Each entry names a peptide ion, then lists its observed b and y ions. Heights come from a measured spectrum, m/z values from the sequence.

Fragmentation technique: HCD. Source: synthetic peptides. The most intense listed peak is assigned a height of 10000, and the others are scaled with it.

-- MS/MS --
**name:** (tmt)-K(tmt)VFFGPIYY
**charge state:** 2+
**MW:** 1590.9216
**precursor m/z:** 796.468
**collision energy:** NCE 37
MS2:
1247.7916  500 <b7> / 1134.7075  200 <b6> / 1037.6548  3000 <b5> / 980.6334  1200 <b4> / 833.5649  1300 <b3> / 705.9311  500 <b8^2+> / 686.4965  1000 <b2> / 624.3995  3501 <b7^2+> / 587.4281  1500 <b1> / 567.8574  2700 <b6^2+> /
555.2813  100 <y4> / 519.3311  10000 <b5^2+> / 490.8203  2100 <b4^2+> / 345.1445  1000 <y2> / 182.0812  300 <y1>

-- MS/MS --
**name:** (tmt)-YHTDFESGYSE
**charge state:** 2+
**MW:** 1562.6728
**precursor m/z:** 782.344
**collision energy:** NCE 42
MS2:
1166.5316  555 <b8> / 1109.5101  333 <b7> / 1022.4781  1222 <b6> / 893.4355  1890 <b5> / 746.3671  10000 <b4> / 631.3401  1222 <b3> / 555.2587  333 <b7^2+> / 530.2924  5111 <b2> / 511.7427  667 <b6^2+> / 447.2214  1445 <b5^2+> /
393.2336  5222 <b1> / 235.0925  2444 <y2> / 148.0604  2556 <y1>

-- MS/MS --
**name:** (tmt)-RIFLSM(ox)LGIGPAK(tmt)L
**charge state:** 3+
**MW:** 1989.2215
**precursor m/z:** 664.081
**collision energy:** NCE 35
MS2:
1276.7649  300 <b9> / 1163.6808  700 <b8> / 997.6607  300 <y8> / 993.5753  400 <b6> / 884.5767  2000 <y7> / 846.5399  500 <b5> / 827.5552  1200 <y6> / 759.5079  300 <b4> / 714.4711  10000 <y5> / 667.3968  1801 <b10^2+> /
657.4497  6401 <y4> / 638.8861  1600 <b9^2+> / 582.3441  5601 <b8^2+> / 560.3969  2200 <y3> / 553.8333  1500 <b7^2+> / 499.3340  1000 <y8^2+> / 497.2913  2900 <b6^2+> / 489.3598  2800 <y2> / 442.7920  400 <y7^2+> / 423.7736  1100 <b5^2+> /
414.2812  300 <y6^2+> / 386.2713  400 <b1> / 380.2576  300 <b4^2+> / 357.7392  1400 <y5^2+> / 329.2285  3301 <y4^2+> / 323.7155  300 <b3^2+> / 193.6393  200 <b1^2+> / 132.1019  100 <y1>

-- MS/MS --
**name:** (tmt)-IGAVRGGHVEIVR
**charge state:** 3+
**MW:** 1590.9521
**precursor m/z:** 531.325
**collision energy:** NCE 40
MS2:
866.4843  2700 <y8> / 809.4628  600 <y7> / 752.4413  700 <y6> / 709.4275  1500 <b12^2+> / 659.8933  1899 <b11^2+> / 625.3598  2200 <y12^2+> / 615.3824  2900 <y5> / 603.3513  9302 <b10^2+> / 596.8491  200 <y11^2+> / 570.3813  1100 <b4> /
538.8300  1801 <b9^2+> / 516.3140  3201 <y4> / 511.7963  300 <y9^2+> / 489.2957  5498 <b8^2+> / 471.3128  2800 <b3> / 433.7458  500 <y8^2+> / 420.7663  400 <b7^2+> / 400.2757  1000 <b2> / 392.2556  300 <b6^2+> / 387.2714  2000 <y3> /
376.7243  900 <y6^2+> / 363.7448  800 <b5^2+> / 343.2543  900 <b1> / 274.1874  700 <y2> / 194.1394  200 <y3^2+> / 175.1190  10000 <y1>

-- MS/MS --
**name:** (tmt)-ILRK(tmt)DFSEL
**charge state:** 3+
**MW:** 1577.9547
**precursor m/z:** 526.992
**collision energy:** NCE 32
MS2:
724.4373  2857 <b8^2+> / 618.8611  2857 <y8^2+> / 542.8658  10000 <b5^2+> / 495.2449  1429 <y4> / 348.1765  1429 <y3> / 343.2543  4285 <b1> / 306.7234  2857 <b3^2+> / 132.1019  8570 <y1>

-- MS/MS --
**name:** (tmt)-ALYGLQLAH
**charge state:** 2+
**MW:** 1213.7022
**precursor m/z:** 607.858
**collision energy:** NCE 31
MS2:
1059.6400  3101 <b8> / 988.6029  2200 <b7> / 875.5188  3799 <b6> / 801.4254  100 <y7> / 747.4603  1700 <b5> / 638.3621  100 <y6> / 634.3762  2200 <b4> / 577.3547  800 <b3> / 468.2565  200 <y4> / 414.2914  700 <b2> /
340.1979  1000 <y3> / 301.2073  400 <b1> / 227.1139  3799 <y2> / 156.0768  10000 <y1>

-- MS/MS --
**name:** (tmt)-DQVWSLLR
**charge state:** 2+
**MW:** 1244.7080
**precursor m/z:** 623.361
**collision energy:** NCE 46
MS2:
958.5195  200 <b6> / 901.5254  2300 <y7> / 845.4355  2900 <b5> / 773.4669  600 <y6> / 758.4034  3201 <b4> / 674.3984  900 <y5> / 572.3242  7700 <b3> / 488.3191  900 <y4> / 473.2557  9102 <b2> / 401.2871  600 <y3> /
345.1971  5601 <b1> / 288.2030  1100 <y2> / 175.1190  10000 <y1>

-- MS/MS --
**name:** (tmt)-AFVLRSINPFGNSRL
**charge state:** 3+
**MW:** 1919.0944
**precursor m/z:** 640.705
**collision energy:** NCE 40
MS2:
1130.6884  500 <b8> / 1104.5796  1801 <y10> / 1017.5476  900 <y9> / 1016.6454  300 <b7> / 904.4636  2900 <y8> / 816.9566  2100 <b13^2+> / 810.4545  1100 <y14^2+> / 790.4206  7100 <y7> / 773.4406  3301 <b12^2+> / 736.9202  400 <y13^2+> /
716.4191  2400 <b11^2+> / 693.3679  2000 <y6> / 687.9084  2000 <b10^2+> / 687.3860  600 <y12^2+> / 660.4282  3000 <b4> / 630.8440  500 <y11^2+> / 614.3742  1899 <b9^2+> / 565.8478  10000 <b8^2+> / 547.3442  8901 <b3> / 546.2994  2800 <y5> /
508.8264  1300 <b7^2+> / 489.2780  400 <y4> / 452.2843  1600 <b6^2+> / 448.2757  4399 <b2> / 408.7683  3201 <b5^2+> / 395.7140  1300 <y7^2+> / 375.2350  800 <y3> / 301.2073  3000 <b1> / 288.2030  500 <y2> / 132.1019  500 <y1>

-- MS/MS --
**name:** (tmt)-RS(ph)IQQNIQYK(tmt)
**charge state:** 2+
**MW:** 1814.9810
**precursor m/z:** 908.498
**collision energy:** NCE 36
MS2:
1263.7258  1300 <y8> / 1150.6418  900 <y7> / 894.5247  2400 <y5> / 780.4817  1700 <y4> / 667.3976  5698 <y3> / 539.3391  7100 <y2> / 386.2713  5698 <b1> / 376.2757  10000 <y1>

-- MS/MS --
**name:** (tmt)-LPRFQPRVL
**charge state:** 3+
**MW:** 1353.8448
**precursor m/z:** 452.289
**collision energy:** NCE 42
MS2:
968.5879  200 <b6> / 871.5352  100 <b5> / 759.4512  1899 <y6> / 743.4766  300 <b4> / 612.3828  1200 <y5> / 506.8062  1899 <y8^2+> / 484.7976  1600 <b6^2+> / 484.3242  5000 <y4> / 440.3070  200 <b2> / 436.2712  5000 <b5^2+> /
387.2714  500 <y3> / 372.2419  1400 <b4^2+> / 343.2543  10000 <b1> / 298.7077  3000 <b3^2+> / 242.6657  100 <y4^2+> / 231.1703  800 <y2> / 132.1019  1000 <y1>